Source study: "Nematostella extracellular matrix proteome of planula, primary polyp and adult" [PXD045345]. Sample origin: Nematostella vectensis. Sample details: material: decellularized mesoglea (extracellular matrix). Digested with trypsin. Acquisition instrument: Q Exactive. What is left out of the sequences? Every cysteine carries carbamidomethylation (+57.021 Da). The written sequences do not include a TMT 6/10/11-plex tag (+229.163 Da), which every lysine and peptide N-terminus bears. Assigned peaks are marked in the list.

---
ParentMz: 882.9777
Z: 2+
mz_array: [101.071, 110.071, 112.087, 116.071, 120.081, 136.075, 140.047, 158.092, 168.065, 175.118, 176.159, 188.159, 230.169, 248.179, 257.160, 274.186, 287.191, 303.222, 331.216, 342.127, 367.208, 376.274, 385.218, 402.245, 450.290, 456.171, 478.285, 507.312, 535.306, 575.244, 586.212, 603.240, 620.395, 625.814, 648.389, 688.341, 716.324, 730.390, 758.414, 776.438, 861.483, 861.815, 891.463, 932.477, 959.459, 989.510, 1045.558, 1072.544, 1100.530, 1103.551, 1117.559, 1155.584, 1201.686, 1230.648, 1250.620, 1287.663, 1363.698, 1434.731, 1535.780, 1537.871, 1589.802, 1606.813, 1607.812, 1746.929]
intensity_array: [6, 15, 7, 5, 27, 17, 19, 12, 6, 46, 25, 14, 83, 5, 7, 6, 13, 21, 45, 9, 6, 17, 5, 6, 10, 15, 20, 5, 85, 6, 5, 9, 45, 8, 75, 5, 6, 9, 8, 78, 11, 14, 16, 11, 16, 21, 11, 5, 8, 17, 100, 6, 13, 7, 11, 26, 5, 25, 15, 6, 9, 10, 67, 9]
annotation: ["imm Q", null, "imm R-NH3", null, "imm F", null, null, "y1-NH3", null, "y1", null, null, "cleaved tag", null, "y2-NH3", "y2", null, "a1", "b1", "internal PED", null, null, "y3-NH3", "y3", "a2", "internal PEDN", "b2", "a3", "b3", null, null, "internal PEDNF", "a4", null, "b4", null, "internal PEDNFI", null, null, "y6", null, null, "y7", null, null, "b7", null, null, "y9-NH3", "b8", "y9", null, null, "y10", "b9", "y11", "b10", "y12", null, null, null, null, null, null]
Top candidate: TFGIPEDNFIQVR - 99%
Error: -0.0 ppm
Backbone bonds with an ion: 11 of 12
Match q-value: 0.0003
From protein: NACHT domain-containing protein (NEMVEDRAFT_v1g94204, A7RUS0)
Position in protein: 455-467
Species: Nematostella vectensis
Order taken from the database: P5-E6